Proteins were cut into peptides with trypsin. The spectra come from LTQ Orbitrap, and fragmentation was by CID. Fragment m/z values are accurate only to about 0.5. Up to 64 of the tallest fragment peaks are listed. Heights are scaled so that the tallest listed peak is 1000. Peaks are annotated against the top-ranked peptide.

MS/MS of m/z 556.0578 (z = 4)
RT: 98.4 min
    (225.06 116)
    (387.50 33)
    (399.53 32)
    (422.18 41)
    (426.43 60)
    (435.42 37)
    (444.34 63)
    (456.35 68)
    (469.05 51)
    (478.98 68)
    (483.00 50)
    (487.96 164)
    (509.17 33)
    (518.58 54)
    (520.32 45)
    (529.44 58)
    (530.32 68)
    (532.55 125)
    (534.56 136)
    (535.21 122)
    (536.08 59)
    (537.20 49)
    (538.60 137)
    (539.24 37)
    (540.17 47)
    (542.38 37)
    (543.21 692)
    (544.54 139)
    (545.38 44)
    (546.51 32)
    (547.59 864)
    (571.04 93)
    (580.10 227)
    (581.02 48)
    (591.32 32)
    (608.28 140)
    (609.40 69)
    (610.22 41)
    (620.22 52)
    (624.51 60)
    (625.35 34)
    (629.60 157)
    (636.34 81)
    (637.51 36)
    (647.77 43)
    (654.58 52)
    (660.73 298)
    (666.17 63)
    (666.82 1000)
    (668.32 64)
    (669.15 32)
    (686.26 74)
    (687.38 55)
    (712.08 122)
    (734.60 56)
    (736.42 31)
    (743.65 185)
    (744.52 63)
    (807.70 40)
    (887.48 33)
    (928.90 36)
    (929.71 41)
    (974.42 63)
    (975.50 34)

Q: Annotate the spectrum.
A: y4 = 422.18 | y5 +I = 535.21 | y6 +T = 636.34 | y9 +GGH = 887.48 | y10 +S = 974.42 | y10²⁺ = 487.96 | y11²⁺ +L = 544.54 | y12²⁺ +A = 580.10 | y13²⁺ +V = 629.60 | y15²⁺ +DL = 743.65 | y16³⁺ +K = 538.60 | y20³⁺ = 666.82 | y21³⁺ +H = 712.08 | b2 +SH = 225.06 | b5 +GLN = 509.17 | b6 +V = 608.28 | b7 +K = 736.42 | b10²⁺ +DLV = 532.55 | b12²⁺ +AL = 624.51 | y12-H2O²⁺ = 571.04 | b6 13C = 609.40 | y6 13C = 637.51 | y10 13C = 975.50

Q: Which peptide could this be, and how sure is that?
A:
* SHGLNVKDLVALSGGHTIGFAK - very high, 99%

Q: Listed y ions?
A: y4, y5, y6, y9, y10, y11, y12, y13, y15, y16, y20 and y21.

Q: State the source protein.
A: Peroxidase (KIW84_021667, A0A9D4Y8U0, Pisum sativum), residues 204 to 225.

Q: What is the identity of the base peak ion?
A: The peak at m/z 666.82 is y20³⁺: the last 20 residues (GLNVKDLVALSGGHTIGFAK), charge 3+.

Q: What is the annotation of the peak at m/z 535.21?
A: The m/z 535.21 peak is y5, meaning the last 5 residues (IGFAK), charge 1+.